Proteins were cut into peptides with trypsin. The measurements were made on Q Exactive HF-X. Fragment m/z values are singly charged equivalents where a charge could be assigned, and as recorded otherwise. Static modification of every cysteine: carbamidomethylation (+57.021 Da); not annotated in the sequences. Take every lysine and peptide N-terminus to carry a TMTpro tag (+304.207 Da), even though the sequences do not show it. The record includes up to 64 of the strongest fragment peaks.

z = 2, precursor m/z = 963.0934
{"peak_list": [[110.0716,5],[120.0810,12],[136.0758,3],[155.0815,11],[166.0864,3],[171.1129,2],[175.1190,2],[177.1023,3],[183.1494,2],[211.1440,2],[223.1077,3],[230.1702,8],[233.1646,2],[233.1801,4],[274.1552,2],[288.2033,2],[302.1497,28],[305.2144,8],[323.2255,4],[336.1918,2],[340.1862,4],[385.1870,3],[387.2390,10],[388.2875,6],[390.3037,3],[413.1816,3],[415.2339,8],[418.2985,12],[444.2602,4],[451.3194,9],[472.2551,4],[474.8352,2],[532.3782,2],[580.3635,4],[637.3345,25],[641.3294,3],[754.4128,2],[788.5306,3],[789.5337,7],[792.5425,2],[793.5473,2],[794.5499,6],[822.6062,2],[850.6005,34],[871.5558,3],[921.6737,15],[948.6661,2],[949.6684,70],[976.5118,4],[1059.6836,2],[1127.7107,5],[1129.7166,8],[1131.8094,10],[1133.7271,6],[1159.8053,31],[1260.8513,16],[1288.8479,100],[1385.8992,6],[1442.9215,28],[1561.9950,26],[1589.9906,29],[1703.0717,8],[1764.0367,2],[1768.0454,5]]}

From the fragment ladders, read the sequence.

Precursor at m/z 963.0934 and 2+, hence neutral mass 1924.172 Da.

From the C-terminus, the y series, with water plus one proton (19.018) as its origin:
y1 166.0864: +147.0686 = F
y2 223.1077: +57.0213 = G
y3 336.1918: +113.0841 = L/I
y 637.3345: +301.1427 = a stretch that the mass alone does not identify
y 976.5118: +339.1773 = a stretch that the mass alone does not identify
Mass difference, last y ion to MH+: 948.67 = a stretch that the mass alone does not identify

With a proton (1.007) as the starting point, the b ladder from the N-terminus reads:
b1 418.2985: +417.2912 = L/I with the terminal +304.21
b2 850.6005: +432.3020 = K(+304.21)
b3 949.6684: +99.0679 = V
b5 1159.8053: +210.1369 = a mass that would fit L/I + P
b6 1288.8479: +129.0426 = E
b7 1385.8992: +97.0513 = P
b8 1442.9215: +57.0223 = G
b9 1589.9906: +147.0691 = F
b10 1703.0717: +113.0811 = L/I
From the last b ion to the whole peptide (MH+, less water): 204.10 = a mass that would fit F + G

From these steps alone: LKV[210.1369]EPGFLGF. Mass does not tell L from I, so L stands for either.

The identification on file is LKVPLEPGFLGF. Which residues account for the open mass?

PL accounts for the 210.1369 gap (calc. 210.137).
Total: 1924.168 Da calculated, 1924.172 Da from the precursor.

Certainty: 0.99
Annotated peaks: 120.08 -> F immonium, 155.08 -> internal PG, 166.09 -> y1, 171.11 -> internal LG, 183.15 -> internal PL-CO, 211.14 -> internal PL, 223.11 -> y2, 302.15 -> internal PGF, 305.21 -> tag ion, 336.19 -> y3, 340.19 -> internal PLE, 390.30 -> a1, 415.23 -> internal PGFL, 418.30 -> b1, 472.26 -> internal PGFLG, 532.38 -> internal KV, 637.33 -> y6, 641.33 -> internal PLEPGF, 822.61 -> a2, 850.60 -> b2, 921.67 -> a3, 949.67 -> b3, 976.51 -> y9, 1131.81 -> a5, 1159.81 -> b5, 1260.85 -> a6, 1288.85 -> b6, 1385.90 -> b7, 1442.92 -> b8, 1562.00 -> a9, 1589.99 -> b9, 1703.07 -> b10